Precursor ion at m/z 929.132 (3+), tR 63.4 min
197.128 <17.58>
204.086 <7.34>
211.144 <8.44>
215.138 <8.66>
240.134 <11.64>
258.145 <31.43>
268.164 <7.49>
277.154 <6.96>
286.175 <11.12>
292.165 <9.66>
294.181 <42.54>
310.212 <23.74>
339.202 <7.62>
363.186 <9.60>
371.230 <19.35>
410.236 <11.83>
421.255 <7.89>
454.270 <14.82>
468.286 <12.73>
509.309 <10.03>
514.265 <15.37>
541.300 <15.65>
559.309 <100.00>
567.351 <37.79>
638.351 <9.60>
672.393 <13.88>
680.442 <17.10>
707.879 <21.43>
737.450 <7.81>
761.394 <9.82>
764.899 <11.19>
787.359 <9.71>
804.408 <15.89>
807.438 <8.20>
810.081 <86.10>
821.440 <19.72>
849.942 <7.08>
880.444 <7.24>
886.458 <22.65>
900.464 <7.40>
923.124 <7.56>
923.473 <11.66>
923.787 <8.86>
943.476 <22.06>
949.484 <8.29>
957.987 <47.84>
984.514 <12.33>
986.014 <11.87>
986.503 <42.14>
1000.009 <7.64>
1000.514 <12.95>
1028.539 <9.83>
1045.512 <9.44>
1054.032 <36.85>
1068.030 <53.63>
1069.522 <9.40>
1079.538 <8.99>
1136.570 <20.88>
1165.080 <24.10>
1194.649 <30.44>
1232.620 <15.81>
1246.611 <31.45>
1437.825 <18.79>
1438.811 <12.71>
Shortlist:
#1 LEDPRVAQIVRYESDNIGTDGYKF	highly likely, 90%
PTMs: none; Chemical formula: C123H189N33O41; Intensity explained: 29%; Bond coverage: 8 of 23; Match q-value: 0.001; Taxon: Hermetia illucens; Stretches of unproven order: L1-D3, P4-D15, T19-D20, K23-F24
Fragment matches:
  215.138 a2
  277.154 y2-NH3
  294.181 y2
  514.265 y4
  787.359 y7
  810.081 y21 3+
  886.458 b15 2+
  923.124 parent-H2O 3+
  923.473 parent-NH3 3+
  943.476 b16 2+
  1000.009 b17 2+
  1000.514 b17 2+ isotope
  1028.539 b18 2+
  1079.538 y19-NH3 2+
  1136.570 b20 2+
  1165.080 b21 2+
  1246.611 b22 2+

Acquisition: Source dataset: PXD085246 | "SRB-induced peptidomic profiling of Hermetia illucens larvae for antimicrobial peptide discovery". The sample was taken from Hermetia illucens. Experimental condition: material: whole larvae; time: fifth-instar larvae, 24 h after challenge; treatment: untreated control; extract: 8 M urea lysate, ultrafiltration filtrate (peptides). No protease was used to prepare these peptides. Instrument: Q Exactive HF-X (fragmentation by HCD).